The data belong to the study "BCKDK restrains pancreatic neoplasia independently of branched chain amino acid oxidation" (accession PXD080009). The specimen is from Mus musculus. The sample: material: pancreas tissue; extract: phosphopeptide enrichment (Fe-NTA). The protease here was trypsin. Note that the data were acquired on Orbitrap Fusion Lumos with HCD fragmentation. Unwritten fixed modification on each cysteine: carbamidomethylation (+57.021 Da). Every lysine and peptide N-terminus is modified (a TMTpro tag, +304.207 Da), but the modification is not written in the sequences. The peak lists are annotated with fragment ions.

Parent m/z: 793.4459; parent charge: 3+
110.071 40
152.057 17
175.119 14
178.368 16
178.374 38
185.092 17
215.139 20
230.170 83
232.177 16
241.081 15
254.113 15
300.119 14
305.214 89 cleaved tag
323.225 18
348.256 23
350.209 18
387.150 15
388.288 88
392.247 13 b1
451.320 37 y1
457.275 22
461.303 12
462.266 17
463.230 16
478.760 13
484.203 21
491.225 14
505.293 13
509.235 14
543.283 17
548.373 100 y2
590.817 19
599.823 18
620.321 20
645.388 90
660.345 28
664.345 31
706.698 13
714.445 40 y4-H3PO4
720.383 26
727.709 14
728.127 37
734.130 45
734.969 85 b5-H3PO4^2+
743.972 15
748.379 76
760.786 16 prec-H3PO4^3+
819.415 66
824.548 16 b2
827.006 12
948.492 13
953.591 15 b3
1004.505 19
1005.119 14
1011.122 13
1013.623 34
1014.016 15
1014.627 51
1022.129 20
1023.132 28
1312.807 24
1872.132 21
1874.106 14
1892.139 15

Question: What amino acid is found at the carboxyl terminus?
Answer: Lysine, i.e. K.

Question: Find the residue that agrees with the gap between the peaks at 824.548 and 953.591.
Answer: The spacing comes out at 129.043. That corresponds to glutamate (E), residue mass 129.043.

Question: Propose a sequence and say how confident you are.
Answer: SKEKT(+79.97)PS(+79.97)PK
ID confidence: very strong, 99%
Could also be: n/a

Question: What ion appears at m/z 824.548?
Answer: The ion observed at m/z 824.548 is b2. It represents the first 2 residues (SK), charge 1+.

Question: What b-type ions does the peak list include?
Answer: b1, b2 and b3.

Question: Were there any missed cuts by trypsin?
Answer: 2 missed: after K2 and K4.

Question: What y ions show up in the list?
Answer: y1 and y2.